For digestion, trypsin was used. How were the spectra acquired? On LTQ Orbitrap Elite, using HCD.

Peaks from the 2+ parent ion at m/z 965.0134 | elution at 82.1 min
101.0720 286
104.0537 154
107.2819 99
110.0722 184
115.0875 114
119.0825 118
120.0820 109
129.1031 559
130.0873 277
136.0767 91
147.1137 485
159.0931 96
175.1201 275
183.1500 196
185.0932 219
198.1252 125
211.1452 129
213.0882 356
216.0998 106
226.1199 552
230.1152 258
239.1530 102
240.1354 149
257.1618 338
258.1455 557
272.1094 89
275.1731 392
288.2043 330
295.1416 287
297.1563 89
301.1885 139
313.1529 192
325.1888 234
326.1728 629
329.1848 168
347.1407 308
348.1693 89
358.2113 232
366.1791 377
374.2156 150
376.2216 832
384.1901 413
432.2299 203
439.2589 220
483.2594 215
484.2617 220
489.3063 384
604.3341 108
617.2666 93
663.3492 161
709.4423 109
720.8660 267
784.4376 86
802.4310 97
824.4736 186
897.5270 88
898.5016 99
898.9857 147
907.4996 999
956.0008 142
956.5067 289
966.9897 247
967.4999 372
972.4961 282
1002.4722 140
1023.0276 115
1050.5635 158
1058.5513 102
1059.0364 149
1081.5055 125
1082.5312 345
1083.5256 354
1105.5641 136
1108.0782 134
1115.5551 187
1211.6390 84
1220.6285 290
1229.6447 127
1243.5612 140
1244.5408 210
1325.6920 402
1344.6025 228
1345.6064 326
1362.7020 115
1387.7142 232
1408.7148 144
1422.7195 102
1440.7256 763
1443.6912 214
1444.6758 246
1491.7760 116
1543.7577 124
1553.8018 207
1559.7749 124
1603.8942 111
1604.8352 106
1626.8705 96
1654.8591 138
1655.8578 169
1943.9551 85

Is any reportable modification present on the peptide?
No, none.

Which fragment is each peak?
101.07: imm(Q); 120.08: imm(F); 129.10: y_1-H2O; 130.09: y_1-NH3; 147.11: y_1; 183.15: int(PI-CO); 185.09: a_2; 211.15: int(PI); 213.09: b_2; 230.12: int(QT); 257.16: y_2-H2O; 258.15: y_2-NH3; 275.17: y_2; 326.17: b_3; 358.21: y_3-H2O; 376.22: y_3; 439.26: b_4; 489.31: y_4; 604.33: y_5; 663.35: b_11 2+; 709.44: int(PILQTR); 720.87: b_12 2+; 802.43: y_13 2+; 824.47: b_7; 898.50: y_15-H2O 2+; 898.99: y_15-NH3 2+; 907.50: y_15 2+; 956.00: prec-H2O 2+; 956.51: prec-NH3 2+; 1050.56: b_9; 1105.56: y_9; 1325.69: b_11; 1362.70: y_11; 1422.72: b_12-H2O; 1440.73: b_12; 1553.80: b_13; 1654.86: b_14; 1655.86: b_14 13C

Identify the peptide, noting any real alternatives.
DPILQTRPEQFDITQK 0.99

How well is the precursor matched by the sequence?
theoretical_mz=965.0074; error=+6.2 ppm.

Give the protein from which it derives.
Acyl-coenzyme A oxidase (PXP2, Q5AJD6), residues 80 to 95.

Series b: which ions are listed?
b2, b3, b4, b7, b9, b11, b12, b13 and b14.